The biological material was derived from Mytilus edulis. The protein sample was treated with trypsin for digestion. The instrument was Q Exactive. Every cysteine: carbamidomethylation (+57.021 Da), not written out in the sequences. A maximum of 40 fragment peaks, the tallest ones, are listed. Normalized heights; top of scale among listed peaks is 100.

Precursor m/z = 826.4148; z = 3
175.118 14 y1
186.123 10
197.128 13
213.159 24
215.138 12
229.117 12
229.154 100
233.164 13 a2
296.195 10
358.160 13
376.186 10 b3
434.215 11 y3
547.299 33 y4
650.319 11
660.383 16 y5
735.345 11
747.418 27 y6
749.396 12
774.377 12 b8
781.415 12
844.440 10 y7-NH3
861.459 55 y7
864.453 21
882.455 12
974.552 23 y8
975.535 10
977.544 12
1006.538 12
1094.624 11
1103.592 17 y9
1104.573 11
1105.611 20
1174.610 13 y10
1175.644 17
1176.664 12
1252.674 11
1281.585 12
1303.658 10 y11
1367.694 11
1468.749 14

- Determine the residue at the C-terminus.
  R (arginine).

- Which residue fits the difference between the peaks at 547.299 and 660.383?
  The difference is 113.084, which corresponds to leucine or isoleucine (L/I), residue mass 113.084.

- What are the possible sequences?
  IFDAGAAQLGTEEAEINSILCVR (prob. 0.98)

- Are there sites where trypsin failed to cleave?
  No, none.